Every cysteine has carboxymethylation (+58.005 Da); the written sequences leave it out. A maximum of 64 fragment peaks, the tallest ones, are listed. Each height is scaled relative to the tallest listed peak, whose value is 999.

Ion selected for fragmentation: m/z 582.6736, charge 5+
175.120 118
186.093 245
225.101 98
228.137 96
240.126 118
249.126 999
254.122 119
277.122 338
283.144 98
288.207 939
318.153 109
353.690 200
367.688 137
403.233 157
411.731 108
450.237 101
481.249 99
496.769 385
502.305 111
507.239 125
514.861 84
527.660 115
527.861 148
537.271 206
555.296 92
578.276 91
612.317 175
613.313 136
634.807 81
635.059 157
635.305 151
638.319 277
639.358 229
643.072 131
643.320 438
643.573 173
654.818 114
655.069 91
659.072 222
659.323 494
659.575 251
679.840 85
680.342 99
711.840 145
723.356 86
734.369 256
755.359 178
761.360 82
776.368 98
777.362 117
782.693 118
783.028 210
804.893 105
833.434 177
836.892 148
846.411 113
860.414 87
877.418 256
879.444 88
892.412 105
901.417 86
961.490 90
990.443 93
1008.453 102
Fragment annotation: y1+ +R at 175.120; y2+ +L at 288.207; y3+ +D at 403.233; y4+ +V at 502.305; y5+ +H at 639.358; y10++ at 643.320; y11++ +H at 711.840; y12++ +S at 755.359; y13++ +Y at 836.892; b2+ +FE at 277.122; y7-NH3+ at 879.444; y10-NH3++ at 634.807; y11-CH4SO++ at 679.840; y12-CH4SO++ at 723.356; y13-CH4SO++ at 804.893; y14-NH3++ at 892.412; a2+ at 249.126; int(AGV) at 228.137; int(PGQ) at 283.144; int(PGQSH) at 507.239; int(PGQSHA) at 578.276; y11-CH4SO++ isotope at 680.342
Possible identities:
1) FEPGQSHAGVVQYSHNQM[Oxidation]QEHVDLR | 90%
Modifications: oxidation on M18; Chemical formula: C124H185N39O41S; Theoretical neutral mass: 2908.3311 Da; Mass error: +0.2 ppm; Bond coverage: 10 of 24; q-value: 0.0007; Measured neutral mass: 2908.332 Da

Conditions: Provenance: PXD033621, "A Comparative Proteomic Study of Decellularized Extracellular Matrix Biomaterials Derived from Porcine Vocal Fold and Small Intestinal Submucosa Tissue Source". The sample was sourced from Sus scrofa. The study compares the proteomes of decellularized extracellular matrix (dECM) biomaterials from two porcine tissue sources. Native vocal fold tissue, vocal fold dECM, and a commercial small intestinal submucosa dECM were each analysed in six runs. The sample was digested using trypsin. Analysis was carried out on Orbitrap Fusion.